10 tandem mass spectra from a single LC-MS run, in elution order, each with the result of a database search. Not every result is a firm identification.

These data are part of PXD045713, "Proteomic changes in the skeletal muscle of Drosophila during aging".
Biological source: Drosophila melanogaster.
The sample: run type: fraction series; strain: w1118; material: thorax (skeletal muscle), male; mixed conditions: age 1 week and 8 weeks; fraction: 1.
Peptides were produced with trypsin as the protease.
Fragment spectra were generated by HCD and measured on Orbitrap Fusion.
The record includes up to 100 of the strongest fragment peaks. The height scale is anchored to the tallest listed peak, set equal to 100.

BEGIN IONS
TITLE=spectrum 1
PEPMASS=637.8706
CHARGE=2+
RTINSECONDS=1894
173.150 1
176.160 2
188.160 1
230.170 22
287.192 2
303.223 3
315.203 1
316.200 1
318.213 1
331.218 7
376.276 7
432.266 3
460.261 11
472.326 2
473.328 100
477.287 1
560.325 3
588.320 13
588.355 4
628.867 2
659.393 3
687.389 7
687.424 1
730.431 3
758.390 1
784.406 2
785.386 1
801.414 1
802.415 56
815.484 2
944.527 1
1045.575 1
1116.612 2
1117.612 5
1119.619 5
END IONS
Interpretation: unassigned

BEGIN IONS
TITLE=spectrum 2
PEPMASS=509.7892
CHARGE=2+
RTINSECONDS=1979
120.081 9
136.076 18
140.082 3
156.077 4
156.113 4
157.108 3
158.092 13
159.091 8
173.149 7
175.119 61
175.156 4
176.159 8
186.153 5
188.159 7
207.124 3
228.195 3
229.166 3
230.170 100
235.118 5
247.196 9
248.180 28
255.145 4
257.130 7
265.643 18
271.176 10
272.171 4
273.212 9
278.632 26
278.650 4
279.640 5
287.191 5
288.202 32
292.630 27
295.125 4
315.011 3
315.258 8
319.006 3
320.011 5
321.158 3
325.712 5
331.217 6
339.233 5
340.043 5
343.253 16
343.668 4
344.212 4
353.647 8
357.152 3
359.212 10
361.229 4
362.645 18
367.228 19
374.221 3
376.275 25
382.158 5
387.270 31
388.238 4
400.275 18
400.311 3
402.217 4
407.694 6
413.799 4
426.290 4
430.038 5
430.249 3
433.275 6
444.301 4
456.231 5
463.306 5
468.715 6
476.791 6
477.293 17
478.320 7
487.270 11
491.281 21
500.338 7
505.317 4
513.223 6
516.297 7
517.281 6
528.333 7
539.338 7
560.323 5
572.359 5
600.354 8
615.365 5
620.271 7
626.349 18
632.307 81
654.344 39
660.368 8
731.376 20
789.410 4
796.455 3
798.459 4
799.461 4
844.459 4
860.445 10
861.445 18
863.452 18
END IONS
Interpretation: [TMT6plex]-EASDVLR
ID confidence: 70%
Alternative assignments: -
Ion assignments: 157.108 [y1-H2O] | 158.092 [y1-NH3] | 175.119 [y1] | 230.170 [intact tag] | 271.176 [y2-NH3] | 288.202 [y2] | 331.217 [a1] | 359.212 [b1] | 387.270 [y3] | 430.249 [b2] | 517.281 [b3] | 632.307 [b4] | 660.368 [y6] | 731.376 [b5] | 844.459 [b6]

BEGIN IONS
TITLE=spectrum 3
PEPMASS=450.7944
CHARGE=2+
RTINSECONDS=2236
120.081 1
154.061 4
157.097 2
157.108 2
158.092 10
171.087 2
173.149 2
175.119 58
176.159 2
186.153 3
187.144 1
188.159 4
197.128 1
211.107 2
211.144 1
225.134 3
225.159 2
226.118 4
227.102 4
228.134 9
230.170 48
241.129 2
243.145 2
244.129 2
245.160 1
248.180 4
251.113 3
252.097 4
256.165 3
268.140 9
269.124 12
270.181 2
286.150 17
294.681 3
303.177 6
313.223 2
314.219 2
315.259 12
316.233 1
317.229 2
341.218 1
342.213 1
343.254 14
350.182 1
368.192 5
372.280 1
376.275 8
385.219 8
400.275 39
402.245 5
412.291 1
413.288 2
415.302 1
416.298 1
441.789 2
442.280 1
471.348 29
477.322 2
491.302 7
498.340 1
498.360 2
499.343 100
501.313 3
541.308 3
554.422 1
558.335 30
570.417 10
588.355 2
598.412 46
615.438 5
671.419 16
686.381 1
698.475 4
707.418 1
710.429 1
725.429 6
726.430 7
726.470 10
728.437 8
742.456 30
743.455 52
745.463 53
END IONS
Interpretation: no confident match

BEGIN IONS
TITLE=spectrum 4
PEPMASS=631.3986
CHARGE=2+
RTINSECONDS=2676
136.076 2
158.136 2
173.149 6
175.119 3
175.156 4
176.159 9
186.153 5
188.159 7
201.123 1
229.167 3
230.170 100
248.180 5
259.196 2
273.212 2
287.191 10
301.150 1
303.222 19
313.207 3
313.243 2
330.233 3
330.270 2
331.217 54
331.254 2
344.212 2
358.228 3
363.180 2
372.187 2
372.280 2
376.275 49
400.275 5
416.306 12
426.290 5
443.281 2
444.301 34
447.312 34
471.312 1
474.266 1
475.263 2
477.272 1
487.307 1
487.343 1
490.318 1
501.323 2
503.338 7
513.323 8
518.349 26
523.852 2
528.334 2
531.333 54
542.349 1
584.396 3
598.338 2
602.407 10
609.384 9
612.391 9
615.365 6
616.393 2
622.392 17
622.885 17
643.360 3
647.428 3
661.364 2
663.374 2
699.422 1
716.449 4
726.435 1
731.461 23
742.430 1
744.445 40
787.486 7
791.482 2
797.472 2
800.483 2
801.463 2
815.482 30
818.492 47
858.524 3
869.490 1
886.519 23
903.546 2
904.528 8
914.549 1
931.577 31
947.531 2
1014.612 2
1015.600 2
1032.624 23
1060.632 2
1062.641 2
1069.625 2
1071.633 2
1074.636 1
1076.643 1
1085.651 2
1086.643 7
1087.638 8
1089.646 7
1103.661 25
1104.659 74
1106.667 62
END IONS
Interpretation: [TMT6plex]-TLSVNAAK[TMT6plex]
ID confidence: 85%
Alternative assignments: -
Modifications: a TMT 6/10/11-plex tag on the N-terminus and a TMT 6/10/11-plex tag on K8 | Order not shown by the fragments: V4-N5
Ion assignments: 201.123 [internal LS] | 230.170 [intact tag] | 301.150 [internal SVN] | 303.222 [a1] | 331.217 [b1] | 372.187 [internal SVNA] | 376.275 [y1] | 416.306 [a2] | 426.290 [b2-H2O] | 444.301 [b2] | 447.312 [y2] | 501.323 [y3-NH3] | 503.338 [a3] | 513.323 [b3-H2O] | 518.349 [y3] | 531.333 [b3] | 612.391 [b4-H2O] | 615.365 [y4-NH3] | 622.392 [p-H2O++] | 622.885 [p-NH3++] | 716.449 [a5] | 726.435 [b5-H2O] | 731.461 [y5] | 744.445 [b5] | 787.486 [a6] | 797.472 [b6-H2O] | 800.483 [y6-H2O] | 801.463 [y6-NH3] | 815.482 [b6] | 818.492 [y6] | 858.524 [a7] | 869.490 [b7-NH3] | 886.519 [b7] | 914.549 [y7-NH3] | 931.577 [y7]

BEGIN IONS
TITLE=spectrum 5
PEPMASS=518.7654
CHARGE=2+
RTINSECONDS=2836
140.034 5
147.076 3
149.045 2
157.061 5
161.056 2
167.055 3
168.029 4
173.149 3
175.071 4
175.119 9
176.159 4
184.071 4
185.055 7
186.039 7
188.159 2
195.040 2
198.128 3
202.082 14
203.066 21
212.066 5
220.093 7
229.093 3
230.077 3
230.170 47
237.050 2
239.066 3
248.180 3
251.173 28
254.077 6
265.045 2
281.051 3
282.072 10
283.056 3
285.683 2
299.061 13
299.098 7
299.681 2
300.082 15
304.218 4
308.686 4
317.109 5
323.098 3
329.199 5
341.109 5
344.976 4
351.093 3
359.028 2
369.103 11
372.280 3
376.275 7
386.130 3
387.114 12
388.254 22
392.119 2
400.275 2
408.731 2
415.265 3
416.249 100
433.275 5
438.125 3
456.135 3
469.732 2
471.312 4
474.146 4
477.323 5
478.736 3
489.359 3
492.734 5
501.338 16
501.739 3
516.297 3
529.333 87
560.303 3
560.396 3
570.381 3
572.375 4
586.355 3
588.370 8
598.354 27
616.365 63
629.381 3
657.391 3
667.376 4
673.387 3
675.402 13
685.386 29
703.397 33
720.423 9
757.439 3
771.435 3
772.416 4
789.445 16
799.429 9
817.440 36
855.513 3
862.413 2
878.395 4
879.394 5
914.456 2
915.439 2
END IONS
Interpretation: [TMT6plex]-WISSNNS
ID confidence: 50%
Alternative assignments: -
Ion assignments: 147.076 [internal SS-CO] | 157.061 [internal SS-H2O] | 175.071 [internal SS] | 202.082 [y2-H2O] | 203.066 [y2-NH3] | 220.093 [y2] | 229.093 [internal NN] | 230.170 [intact tag] | 317.109 [y3-NH3] | 388.254 [a1] | 416.249 [b1] | 501.338 [a2] | 529.333 [b2] | 588.370 [a3] | 598.354 [b3-H2O] | 616.365 [b3] | 675.402 [a4] | 685.386 [b4-H2O] | 703.397 [b4] | 789.445 [a5] | 799.429 [b5-H2O] | 817.440 [b5] | 914.456 [b6-NH3]

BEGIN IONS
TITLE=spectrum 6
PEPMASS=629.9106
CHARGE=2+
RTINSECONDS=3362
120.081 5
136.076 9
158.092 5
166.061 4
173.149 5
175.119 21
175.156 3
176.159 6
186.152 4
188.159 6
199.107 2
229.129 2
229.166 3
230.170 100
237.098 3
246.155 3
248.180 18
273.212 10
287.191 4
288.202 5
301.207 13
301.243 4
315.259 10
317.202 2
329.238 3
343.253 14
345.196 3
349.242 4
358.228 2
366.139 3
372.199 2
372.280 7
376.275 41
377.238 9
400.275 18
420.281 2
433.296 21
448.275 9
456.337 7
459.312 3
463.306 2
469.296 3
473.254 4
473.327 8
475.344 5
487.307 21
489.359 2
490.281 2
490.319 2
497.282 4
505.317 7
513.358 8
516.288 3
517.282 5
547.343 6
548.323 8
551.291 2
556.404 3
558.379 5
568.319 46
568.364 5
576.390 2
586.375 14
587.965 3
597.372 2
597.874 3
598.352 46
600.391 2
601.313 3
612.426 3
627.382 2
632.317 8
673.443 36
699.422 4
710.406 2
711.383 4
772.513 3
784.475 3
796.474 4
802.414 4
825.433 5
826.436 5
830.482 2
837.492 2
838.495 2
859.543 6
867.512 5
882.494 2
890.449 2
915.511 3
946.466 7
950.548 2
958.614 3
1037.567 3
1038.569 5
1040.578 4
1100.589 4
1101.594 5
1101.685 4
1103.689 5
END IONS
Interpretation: [TMT6plex]-AVSVPTVK[TMT6plex]
ID confidence: 98%
Alternative assignments: -
Modifications: a TMT 6/10/11-plex tag on the N-terminus and a TMT 6/10/11-plex tag on K8 | Order not shown by the fragments: none
Ion assignments: 230.170 [intact tag] | 273.212 [a1] | 301.207 [b1] | 372.280 [a2] | 376.275 [y1] | 400.275 [b2] | 459.312 [a3] | 469.296 [b3-H2O] | 475.344 [y2] | 487.307 [b3] | 558.379 [y3-H2O] | 568.364 [b4-H2O] | 576.390 [y3] | 586.375 [b4] | 673.443 [y4] | 772.513 [y5] | 784.475 [b6] | 859.543 [y6] | 958.614 [y7]

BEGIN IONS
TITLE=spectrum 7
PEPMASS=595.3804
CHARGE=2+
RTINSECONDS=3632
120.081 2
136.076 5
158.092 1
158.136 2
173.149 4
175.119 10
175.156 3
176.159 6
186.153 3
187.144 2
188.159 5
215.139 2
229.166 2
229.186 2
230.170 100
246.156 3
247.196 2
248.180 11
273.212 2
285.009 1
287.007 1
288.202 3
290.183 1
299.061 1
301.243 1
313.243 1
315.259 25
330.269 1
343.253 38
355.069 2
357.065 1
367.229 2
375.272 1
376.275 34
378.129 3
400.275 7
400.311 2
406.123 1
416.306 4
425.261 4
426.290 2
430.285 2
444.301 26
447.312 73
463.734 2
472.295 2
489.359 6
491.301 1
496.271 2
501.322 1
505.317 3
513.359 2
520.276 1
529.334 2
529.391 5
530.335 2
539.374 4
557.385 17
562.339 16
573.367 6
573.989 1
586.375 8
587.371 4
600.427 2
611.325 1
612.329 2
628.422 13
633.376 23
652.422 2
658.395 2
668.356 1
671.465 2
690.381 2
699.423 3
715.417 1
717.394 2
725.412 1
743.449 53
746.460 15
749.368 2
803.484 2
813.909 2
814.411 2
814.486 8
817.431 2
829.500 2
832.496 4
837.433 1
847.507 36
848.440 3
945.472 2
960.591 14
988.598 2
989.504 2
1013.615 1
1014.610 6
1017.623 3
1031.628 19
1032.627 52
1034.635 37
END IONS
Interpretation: [TMT6plex]-LTLADAK[TMT6plex]
ID confidence: 65%
Alternative assignments: [TMT6plex]-ITLADAK[TMT6plex] (20%)
Ion assignments, taking the likeliest candidate: 187.144 [internal TL-CO] | 215.139 [internal TL] | 230.170 [intact tag] | 315.259 [a1] | 343.253 [b1] | 376.275 [y1] | 416.306 [a2] | 426.290 [b2-H2O] | 430.285 [y2-NH3] | 444.301 [b2] | 447.312 [y2] | 529.391 [a3] | 539.374 [b3-H2O] | 557.385 [b3] | 562.339 [y3] | 586.375 [p-H2O++] | 600.427 [a4] | 628.422 [b4] | 633.376 [y4] | 743.449 [b5] | 746.460 [y5] | 814.486 [b6] | 829.500 [y6-H2O] | 847.507 [y6]

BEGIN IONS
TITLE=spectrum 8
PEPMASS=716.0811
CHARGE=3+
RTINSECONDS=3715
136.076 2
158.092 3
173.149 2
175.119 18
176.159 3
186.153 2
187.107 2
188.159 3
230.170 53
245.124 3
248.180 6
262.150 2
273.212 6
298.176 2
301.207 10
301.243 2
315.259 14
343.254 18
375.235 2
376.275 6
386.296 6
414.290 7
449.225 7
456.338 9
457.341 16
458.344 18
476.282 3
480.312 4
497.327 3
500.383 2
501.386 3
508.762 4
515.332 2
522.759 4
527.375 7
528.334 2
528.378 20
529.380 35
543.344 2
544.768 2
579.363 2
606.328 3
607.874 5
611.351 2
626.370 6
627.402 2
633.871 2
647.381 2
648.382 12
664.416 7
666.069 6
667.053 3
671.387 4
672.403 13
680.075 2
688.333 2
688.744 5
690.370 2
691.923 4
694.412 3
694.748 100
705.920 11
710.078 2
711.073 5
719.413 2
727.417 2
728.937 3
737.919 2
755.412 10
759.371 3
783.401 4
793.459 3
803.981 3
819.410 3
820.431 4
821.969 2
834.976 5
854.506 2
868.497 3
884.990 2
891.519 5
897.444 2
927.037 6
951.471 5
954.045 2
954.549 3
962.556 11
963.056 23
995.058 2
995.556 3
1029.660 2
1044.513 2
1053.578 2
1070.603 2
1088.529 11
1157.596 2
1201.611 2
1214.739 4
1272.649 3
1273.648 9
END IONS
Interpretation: [TMT6plex]-ALM[Oxidation]EEIGQK[TMT6plex]PVTLSR
ID confidence: 99%
Alternative assignments: -
Modifications: a TMT 6/10/11-plex tag on the N-terminus, oxidation on M3 and a TMT 6/10/11-plex tag on K9 | Order not shown by the fragments: P10-V11
Ion assignments: 158.092 [y1-NH3] | 175.119 [y1] | 230.170 [intact tag] | 245.124 [y2-NH3] | 262.150 [y2] | 273.212 [a1] | 301.207 [b1] | 375.235 [y3] | 386.296 [a2] | 414.290 [b2] | 476.282 [y4] | 497.327 [b3-CH4SO] | 515.332 [y7++] | 579.363 [y8++] | 607.874 [y9++] | 626.370 [b4-CH4SO] | 664.416 [y10++] | 672.403 [y6] | 690.370 [b4] | 694.748 [p-CH4SO+++] | 710.078 [p-H2O+++] | 728.937 [y11++] | 737.919 [b9++] | 755.412 [b5-CH4SO] | 793.459 [y12++] | 819.410 [b5] | 868.497 [b6-CH4SO] | 1029.660 [y7] | 1053.578 [b8-CH4SO] | 1214.739 [y9]

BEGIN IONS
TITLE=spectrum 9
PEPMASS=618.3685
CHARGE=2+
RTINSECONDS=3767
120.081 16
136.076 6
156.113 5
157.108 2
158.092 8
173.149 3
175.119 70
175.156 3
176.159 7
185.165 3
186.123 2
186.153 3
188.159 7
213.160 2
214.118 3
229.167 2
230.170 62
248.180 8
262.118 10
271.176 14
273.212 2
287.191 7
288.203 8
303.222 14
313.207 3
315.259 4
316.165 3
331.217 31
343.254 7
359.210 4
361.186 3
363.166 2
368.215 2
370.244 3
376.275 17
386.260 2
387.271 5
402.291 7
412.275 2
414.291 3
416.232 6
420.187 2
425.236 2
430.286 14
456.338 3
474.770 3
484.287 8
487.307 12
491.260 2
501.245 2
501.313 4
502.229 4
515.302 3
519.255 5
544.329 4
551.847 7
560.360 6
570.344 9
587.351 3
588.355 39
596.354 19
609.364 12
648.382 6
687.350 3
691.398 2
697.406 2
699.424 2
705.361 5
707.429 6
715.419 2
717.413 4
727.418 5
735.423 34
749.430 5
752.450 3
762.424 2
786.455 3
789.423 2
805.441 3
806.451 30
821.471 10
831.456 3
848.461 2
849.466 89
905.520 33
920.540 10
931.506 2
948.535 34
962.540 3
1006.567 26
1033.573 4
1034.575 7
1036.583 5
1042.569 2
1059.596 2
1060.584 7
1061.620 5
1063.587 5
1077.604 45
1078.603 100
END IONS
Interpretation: [TMT6plex]-TVGSGFAVIR
ID confidence: 50%
Alternative assignments: -
Ion assignments: 120.081 [F immonium] | 157.108 [y1-H2O] | 158.092 [y1-NH3] | 175.119 [y1] | 185.165 [internal VI-CO] | 213.160 [internal VI] | 230.170 [intact tag] | 271.176 [y2-NH3] | 288.203 [y2] | 303.222 [a1] | 331.217 [b1] | 363.166 [internal SGFA] | 370.244 [y3-NH3] | 387.271 [y3] | 402.291 [a2] | 412.275 [b2-H2O] | 430.286 [b2] | 487.307 [b3] | 588.355 [y5-NH3] | 609.364 [p-H2O++] | 749.430 [y7] | 789.423 [y8-NH3] | 806.451 [y8] | 821.471 [a7] | 831.456 [b7-H2O] | 849.466 [b7] | 905.520 [y9] | 920.540 [a8] | 948.535 [b8] | 1061.620 [b9]

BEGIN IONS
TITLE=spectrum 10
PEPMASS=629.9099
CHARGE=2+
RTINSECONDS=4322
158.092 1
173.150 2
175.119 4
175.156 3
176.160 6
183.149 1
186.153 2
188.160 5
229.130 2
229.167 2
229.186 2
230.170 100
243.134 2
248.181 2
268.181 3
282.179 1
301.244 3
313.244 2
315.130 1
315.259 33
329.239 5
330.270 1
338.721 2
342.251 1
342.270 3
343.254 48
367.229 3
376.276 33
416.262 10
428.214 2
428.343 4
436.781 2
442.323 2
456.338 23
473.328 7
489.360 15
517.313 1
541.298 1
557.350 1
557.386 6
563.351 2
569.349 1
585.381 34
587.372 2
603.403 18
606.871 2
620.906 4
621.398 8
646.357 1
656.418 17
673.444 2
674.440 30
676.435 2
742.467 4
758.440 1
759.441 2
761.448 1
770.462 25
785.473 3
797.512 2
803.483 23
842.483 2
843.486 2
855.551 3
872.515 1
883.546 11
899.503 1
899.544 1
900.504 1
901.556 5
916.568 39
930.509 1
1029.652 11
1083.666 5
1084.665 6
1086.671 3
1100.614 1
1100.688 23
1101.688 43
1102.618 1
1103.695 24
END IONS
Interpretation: [TMT6plex]-LIEANLK[TMT6plex]
ID confidence: 25%
Alternative assignments: [TMT6plex]-LIEALNK[TMT6plex] (20%)
Ion assignments, taking the likeliest candidate: 230.170 [intact tag] | 243.134 [internal IE] | 315.130 [internal EAN] | 315.259 [a1] | 343.254 [b1] | 376.276 [y1] | 428.214 [internal IEAN] | 428.343 [a2] | 456.338 [b2] | 489.360 [y2] | 557.386 [a3] | 585.381 [b3] | 603.403 [y3] | 620.906 [p-H2O++] | 621.398 [p-NH3++] | 656.418 [b4] | 674.440 [y4] | 742.467 [a5] | 770.462 [b5] | 785.473 [y5-H2O] | 803.483 [y5] | 855.551 [a6] | 883.546 [b6] | 899.544 [y6-NH3] | 916.568 [y6]